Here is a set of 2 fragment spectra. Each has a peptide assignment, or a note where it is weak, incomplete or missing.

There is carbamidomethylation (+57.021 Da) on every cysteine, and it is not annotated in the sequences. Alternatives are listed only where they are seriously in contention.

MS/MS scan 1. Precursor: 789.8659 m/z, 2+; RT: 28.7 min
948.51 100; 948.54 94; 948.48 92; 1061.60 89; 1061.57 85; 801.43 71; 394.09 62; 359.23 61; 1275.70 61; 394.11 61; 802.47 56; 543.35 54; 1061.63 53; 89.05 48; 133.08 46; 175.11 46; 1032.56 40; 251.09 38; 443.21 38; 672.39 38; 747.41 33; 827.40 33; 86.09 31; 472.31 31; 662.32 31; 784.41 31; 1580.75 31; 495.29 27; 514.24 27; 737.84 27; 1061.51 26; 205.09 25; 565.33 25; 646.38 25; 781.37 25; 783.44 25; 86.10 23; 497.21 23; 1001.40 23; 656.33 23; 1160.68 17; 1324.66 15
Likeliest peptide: SSLMQEIKQDDER
Confidence: 55%
Ion assignments: y5 662.32, y8 1032.56, y10++ 646.38, b11 1275.70, y1 or b2 175.11, y12-H2O++ or y12-NH3++ 737.84, y9 or b10 1160.68, imm L/I 86.09

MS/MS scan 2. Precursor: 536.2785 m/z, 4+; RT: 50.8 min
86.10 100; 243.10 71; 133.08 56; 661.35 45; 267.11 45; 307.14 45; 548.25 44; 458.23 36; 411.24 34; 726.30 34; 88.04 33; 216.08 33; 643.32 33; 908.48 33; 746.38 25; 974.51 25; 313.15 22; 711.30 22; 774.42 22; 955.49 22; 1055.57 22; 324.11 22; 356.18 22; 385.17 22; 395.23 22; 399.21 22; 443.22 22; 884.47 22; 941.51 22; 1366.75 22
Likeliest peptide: LEELQKTHTIKSSVCNVR
Confidence: 85%
Next best: LELAQETRALENLQAISDK, probability 5%
More than one peptide fits the precursor and some of the fragments.
Mods: only the fixed ones | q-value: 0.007
Ion assignments, assuming the first: y1++ 88.04, y4 548.25, y5++ 324.11, y7++ 411.24, b2 243.10, b5++ 307.14, b11++ 661.35, y16-H2O++ 941.51, imm L/I 86.10

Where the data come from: Recorded for this sample: organism: Helicobacter pylori. enzyme=trypsin. Expect fragment mass errors of up to 0.5 m/z.